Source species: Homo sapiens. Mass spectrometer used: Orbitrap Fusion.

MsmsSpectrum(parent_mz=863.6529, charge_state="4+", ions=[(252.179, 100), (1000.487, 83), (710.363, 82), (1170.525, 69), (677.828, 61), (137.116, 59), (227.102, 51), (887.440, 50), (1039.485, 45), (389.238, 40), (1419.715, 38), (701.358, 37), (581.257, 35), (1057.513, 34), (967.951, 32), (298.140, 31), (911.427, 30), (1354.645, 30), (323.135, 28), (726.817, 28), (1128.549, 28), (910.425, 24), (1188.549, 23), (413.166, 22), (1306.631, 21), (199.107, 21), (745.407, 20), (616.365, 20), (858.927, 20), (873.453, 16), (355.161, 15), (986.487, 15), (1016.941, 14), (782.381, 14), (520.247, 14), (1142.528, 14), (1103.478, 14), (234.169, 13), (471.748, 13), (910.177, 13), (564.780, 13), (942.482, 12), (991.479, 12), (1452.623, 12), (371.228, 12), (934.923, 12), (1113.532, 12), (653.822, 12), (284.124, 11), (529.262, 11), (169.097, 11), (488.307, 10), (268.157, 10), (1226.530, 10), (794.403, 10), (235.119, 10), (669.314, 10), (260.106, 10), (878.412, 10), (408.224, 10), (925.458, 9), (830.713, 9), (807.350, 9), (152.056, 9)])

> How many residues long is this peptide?
Its length is 29 residues.

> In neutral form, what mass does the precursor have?
Subtract 1.00728 from the m/z and multiply the result by 4: 3450.582 Da.

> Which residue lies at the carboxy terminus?
The residue is lysine (K).

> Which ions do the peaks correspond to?
252.18 → y2
1000.49 → b17^2
710.36 → b11^2
1170.53 → b9
677.83 → y12-H3PO4^2
137.12 → y1-H2O
227.10 → PE internal
887.44 → b15^2
1039.49 → b8
389.24 → y3
1419.72 → b11
701.36 → b11-H2O^2
581.26 → PAEGPE internal
1057.51 → y9-H3PO4
967.95 → y18-H3PO4^2
298.14 → PAE internal
911.43 → b7
1354.65 → y12-H3PO4
726.82 → y12^2
1128.55 → y10-H3PO4
413.17 → EGPE internal
1306.63 → b10
199.11 → PE-CO internal
745.41 → y6
616.37 → y5
858.93 → b14^2
355.16 → PAEG internal
1016.94 → y18^2
782.38 → b6
520.25 → b8^2
1142.53 → a9
234.17 → y2-H2O
471.75 → y8-H3PO4^2
564.78 → y10-H3PO4^2
942.48 → y8-H3PO4
991.48 → b17-H2O^2
1452.62 → y12
371.23 → y3-H2O
1113.53 → b19^2
653.82 → b10^2
284.12 → EGP internal
529.26 → y9-H3PO4^2
169.10 → PA internal
488.31 → y4
268.16 → MK(+8.01) internal
1226.53 → y10
794.40 → b13^2
235.12 → HP internal
260.11 → b2

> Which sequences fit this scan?
VC(+57.02)LR(+10.01)NEEQMK(+8.01)LPAEGPEPEADS(+79.97)QEQVHPK(+8.01)
Match probability: 99%
Lower-ranked matches: none close

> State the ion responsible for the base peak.
The peak at m/z 252.179 is the ion y2, which here means the last 2 residues (PK), charge 1+.

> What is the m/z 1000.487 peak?
m/z 1000.487, ion b17^2, the first 17 residues (VCLRNEEQMKLPAEGPE), charge 2+.

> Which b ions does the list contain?
b2, b6, b7, b8, b9, b10, b11, b13, b14, b15, b17 and b19.